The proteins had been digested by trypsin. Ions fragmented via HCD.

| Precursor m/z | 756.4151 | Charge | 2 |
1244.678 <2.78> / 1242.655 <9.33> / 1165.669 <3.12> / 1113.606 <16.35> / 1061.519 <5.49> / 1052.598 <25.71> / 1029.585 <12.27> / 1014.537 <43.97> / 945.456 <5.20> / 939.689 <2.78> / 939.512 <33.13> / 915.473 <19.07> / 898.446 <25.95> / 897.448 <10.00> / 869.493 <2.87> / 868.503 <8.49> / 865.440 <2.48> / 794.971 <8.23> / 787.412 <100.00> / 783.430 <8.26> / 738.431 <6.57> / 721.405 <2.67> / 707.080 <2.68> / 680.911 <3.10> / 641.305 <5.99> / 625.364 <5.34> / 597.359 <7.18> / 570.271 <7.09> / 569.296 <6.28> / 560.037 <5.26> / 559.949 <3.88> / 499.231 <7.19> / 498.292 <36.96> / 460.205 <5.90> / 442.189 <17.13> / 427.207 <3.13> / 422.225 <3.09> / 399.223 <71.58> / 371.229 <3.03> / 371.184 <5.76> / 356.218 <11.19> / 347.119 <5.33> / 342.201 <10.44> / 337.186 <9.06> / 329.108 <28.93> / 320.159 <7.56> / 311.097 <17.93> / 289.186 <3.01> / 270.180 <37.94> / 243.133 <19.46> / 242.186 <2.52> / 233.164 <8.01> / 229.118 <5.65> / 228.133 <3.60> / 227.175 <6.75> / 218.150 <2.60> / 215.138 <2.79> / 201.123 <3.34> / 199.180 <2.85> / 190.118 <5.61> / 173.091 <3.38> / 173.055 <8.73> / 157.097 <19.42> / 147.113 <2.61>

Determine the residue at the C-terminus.
Lysine (K)

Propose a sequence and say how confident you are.
[Carbamyl]-LLEVVQPC[Carbamidomethyl]LQAAK (prob. 0.99)

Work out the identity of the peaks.
147.11 = y1; 157.10 = b1; 201.12 = y2-NH3; 215.14 = internal-LE-CO; 218.15 = y2; 228.13 = internal-VQ; 229.12 = internal-EV; 242.19 = a2; 243.13 = internal-LE; 270.18 = b2; 289.19 = y3; 342.20 = internal-LEV; 371.23 = a3; 399.22 = b3; 498.29 = b4; 499.23 = internal-QPC[Carbamidomethyl]L; 570.27 = internal-PC[Carbamidomethyl]LQA; 597.36 = b5; 641.31 = internal-PC[Carbamidomethyl]LQAA; 787.41 = y7; 898.45 = y8-NH3; 915.47 = y8; 1014.54 = y9; 1113.61 = y10; 1242.66 = y11

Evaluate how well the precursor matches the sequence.
Expected m/z 756.4162; deviation -1.4 ppm.

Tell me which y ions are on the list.
y1, y2, y3, y7, y8, y9, y10 and y11.

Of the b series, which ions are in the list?
b1, b2, b3, b4 and b5.

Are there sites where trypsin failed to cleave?
Zero missed sites.